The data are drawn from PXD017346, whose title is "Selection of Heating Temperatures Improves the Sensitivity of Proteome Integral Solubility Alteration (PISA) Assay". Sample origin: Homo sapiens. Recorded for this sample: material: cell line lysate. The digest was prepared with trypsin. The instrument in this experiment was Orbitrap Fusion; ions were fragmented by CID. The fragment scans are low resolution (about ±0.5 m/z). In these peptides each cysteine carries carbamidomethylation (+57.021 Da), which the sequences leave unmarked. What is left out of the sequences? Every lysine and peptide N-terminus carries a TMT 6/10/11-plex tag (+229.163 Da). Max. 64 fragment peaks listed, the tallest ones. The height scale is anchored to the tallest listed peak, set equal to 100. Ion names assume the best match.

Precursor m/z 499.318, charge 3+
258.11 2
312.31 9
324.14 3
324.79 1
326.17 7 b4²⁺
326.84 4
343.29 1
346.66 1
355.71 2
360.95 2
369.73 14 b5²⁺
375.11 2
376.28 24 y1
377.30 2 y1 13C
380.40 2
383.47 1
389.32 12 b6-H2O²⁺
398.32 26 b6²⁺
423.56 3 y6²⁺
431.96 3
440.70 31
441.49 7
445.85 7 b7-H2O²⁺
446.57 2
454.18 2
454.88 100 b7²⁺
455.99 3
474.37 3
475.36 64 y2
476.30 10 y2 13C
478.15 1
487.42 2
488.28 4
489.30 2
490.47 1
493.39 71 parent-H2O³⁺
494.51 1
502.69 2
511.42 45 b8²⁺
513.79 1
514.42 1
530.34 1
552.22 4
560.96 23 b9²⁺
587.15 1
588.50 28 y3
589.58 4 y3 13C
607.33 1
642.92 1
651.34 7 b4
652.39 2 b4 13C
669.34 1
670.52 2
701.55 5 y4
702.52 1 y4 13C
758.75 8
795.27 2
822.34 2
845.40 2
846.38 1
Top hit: LNGHSGLIVK
Estimated confidence: 99%
Other possibilities: nothing close
Explained intensity: 79%; Cleavages seen: 6 of 9; From protein: FERM domain-containing protein 6 (FRMD6, Q96NE9); Location: 493-502; Protein's organism: Homo sapiens